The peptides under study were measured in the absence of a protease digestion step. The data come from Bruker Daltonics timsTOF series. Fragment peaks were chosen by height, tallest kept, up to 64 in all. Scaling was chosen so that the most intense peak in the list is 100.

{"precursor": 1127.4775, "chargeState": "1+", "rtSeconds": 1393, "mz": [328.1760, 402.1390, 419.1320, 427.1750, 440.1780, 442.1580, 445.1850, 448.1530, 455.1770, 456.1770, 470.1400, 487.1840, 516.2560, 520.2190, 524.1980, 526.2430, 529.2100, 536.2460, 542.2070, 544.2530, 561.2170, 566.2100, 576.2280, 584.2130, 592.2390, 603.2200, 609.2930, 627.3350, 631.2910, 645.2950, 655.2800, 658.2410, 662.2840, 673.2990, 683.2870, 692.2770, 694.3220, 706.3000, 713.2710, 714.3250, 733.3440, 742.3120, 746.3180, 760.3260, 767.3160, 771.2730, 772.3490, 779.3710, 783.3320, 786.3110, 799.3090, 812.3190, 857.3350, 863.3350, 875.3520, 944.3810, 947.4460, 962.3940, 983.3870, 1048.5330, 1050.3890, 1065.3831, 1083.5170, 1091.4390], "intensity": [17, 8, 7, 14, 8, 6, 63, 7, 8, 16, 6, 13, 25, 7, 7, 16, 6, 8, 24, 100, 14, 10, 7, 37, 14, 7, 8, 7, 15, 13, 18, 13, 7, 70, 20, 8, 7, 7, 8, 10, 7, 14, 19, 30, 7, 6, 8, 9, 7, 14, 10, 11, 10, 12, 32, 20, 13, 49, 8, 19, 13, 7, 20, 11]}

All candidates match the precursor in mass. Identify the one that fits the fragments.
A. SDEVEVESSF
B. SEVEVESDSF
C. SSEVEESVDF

B, which is SEVEVESDSF.

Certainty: very strong
Peak annotations: 455.1770 y4 | 584.2130 y5 | 683.2870 y6 | 812.3190 y7 | 445.1850 b4 | 544.2530 b5 | 673.2990 b6 | 760.3260 b7 | 875.3520 b8 | 962.3940 b9 | 566.2100 y5-H2O | 526.2430 b5-H2O | 655.2800 b6-H2O | 742.3120 b7-H2O | 857.3350 b8-H2O | 944.3810 b9-H2O | 516.2560 a5 | 645.2950 a6 | 419.1320 internal ESDS